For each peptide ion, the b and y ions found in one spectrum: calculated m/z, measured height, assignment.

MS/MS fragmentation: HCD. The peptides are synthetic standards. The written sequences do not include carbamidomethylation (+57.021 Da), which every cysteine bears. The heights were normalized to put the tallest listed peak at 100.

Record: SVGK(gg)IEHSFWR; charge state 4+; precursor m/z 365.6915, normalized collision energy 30
175.12  22 "y1";
187.11  22 "b2";
289.16  3 "b7^3";
361.20  29 "y2";
366.68  71 "y5^2";
367.19  24 "b9^3";
406.21  37 "y8^3";
431.20  26 "y6^2";
487.75  78 "y7^2";
508.27  38 "y3";
595.30  100 "y4";
608.81  35 "y8^2";
637.33  6 "y9^2";
732.36  48 "y5";
861.40  44 "y6";
974.48  25 "y7"

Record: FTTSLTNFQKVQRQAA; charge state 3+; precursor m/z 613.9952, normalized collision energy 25
161.09  1 "y2";
249.12  33 "b2";
400.74  2 "y7^2";
445.25  2 "y4";
538.30  2 "y9^2";
573.31  4 "y5";
595.33  6 "y10^2";
645.85  23 "y11^2";
672.38  3 "y6";
702.39  15 "y12^2";
745.91  32 "y13^2";
796.43  100 "y14^2";
800.47  2 "y7";
846.96  21 "y15^2"

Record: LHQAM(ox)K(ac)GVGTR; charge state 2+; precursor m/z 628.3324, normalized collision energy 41
175.12  19 "y1";
251.15  100 "b2";
276.17  2 "y2";
333.19  10 "y3";
379.21  23 "b3";
432.26  3 "y4";
450.25  3 "b4";
489.28  17 "y5";
571.79  7 "y10^2";
659.38  12 "y6";
806.42  2 "y7";
877.46  9 "y8";
1005.51  11 "y9"

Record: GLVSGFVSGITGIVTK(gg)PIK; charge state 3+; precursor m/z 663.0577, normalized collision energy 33
147.11  15 "y1";
171.11  64 "b2";
260.20  4 "y2";
270.18  34 "b3";
357.21  8 "b4";
357.25  47 "y3";
400.26  4 "y6^2";
414.23  3 "b5";
535.83  4 "y9^2";
561.30  11 "b6";
599.39  26 "y4";
664.40  5 "y12^2";
700.44  53 "y5";
713.94  7 "y13^2";
747.40  7 "b8";
787.47  6 "y14^2";
799.50  72 "y6";
815.98  6 "y15^2";
859.50  7 "y16^2";
909.03  4 "y17^2";
912.59  18 "y7";
969.61  58 "y8";
1018.56  4 "b11";
1070.66  100 "y9";
1075.58  5 "b12";
1183.74  10 "y10";
1240.76  27 "y11";
1327.79  43 "y12";
1426.86  5 "y13"

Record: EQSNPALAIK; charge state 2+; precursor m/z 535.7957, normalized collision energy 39
147.11  51 "y1";
258.11  13 "b2";
260.20  30 "y2";
306.71  17 "y6^2";
331.23  51 "y3";
345.14  1 "b3";
444.32  33 "y4";
515.36  16 "y5";
612.41  100 "y6";
726.45  8 "y7";
813.48  19 "y8"

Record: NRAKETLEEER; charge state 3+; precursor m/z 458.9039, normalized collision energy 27
175.12  16 "y1";
235.65  1 "b4^2";
271.15  6 "b2";
300.17  19 "b5^2";
304.16  16 "y2";
338.17  6 "y5^2";
342.19  12 "b3";
350.69  22 "b6^2";
388.69  5 "y6^2";
407.23  18 "b7^2";
433.20  37 "y3";
470.28  23 "b4";
471.75  6 "b8^2";
536.28  7 "b9^2";
552.78  3 "y9^2";
562.25  100 "y4";
599.33  20 "b5";
600.80  6 "b10^2";
675.33  38 "y5";
700.37  6 "b6";
776.38  20 "y6";
813.46  2 "b7";
905.42  4 "y7"